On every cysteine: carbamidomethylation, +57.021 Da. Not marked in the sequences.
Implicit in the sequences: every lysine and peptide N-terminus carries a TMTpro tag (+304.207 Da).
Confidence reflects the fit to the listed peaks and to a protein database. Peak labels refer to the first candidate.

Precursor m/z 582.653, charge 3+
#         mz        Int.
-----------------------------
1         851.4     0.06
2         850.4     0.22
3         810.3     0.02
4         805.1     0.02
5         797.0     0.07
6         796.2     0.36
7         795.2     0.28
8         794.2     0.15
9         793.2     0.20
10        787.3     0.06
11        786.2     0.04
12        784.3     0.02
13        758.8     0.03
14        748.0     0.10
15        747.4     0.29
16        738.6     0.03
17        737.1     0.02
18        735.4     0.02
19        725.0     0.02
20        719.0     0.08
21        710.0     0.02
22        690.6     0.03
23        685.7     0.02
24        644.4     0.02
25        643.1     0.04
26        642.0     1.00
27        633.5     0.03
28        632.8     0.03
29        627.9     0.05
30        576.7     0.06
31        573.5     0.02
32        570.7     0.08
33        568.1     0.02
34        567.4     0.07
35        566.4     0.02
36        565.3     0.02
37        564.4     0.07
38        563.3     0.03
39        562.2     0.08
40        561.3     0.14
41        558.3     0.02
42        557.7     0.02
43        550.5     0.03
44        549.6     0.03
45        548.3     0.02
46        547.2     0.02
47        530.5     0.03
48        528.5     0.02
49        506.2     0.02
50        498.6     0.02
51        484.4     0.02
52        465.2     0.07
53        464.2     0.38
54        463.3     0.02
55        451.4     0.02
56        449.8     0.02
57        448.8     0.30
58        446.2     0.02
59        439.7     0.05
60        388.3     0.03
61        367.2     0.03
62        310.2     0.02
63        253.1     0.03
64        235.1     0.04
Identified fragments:
253.1	y2 +PH
310.2	y3 +G
367.2	y4 +G
464.2	y5 +P
448.8	y6^2 +K
850.4	b6
642.0	b7^2 +K
719.0	b9^2 +PG
747.4	b10^2 +G
796.2	b11^2 +P
465.2	y5 isotope
851.4	b6 isotope
Candidates: {"ASGTNDKPGGPH": 0.99}
Modified residues: only the fixed ones; Chemical formula: C62[13C]14H122N18[15N]4O24; Calculated mass: 1744.9353 Da; Intensity explained: 54%; Cleavages seen: 6 of 11; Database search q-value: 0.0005; Source protein: Delta-1-pyrroline-5-carboxylate dehydrogenase, mitochondrial (ALDH4A1, P30038); Residues: 525-536; Protein's organism: Homo sapiens; Measured neutral mass: 1744.937 Da; Stretches of unproven order: A1-D6

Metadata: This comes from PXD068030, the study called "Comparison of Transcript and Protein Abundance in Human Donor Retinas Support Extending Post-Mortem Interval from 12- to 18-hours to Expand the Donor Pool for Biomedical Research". Taxon: Homo sapiens. Sample conditions: material: retina (macular punch inferior to fovea); mixed in multiplex: post-mortem interval 12 h and 18 h, 7 donors; fraction: high pH fraction 22% acetonitrile. The protease here was trypsin. These are CID spectra acquired on Orbitrap Eclipse. The fragment scans are low resolution (about ±0.5 m/z).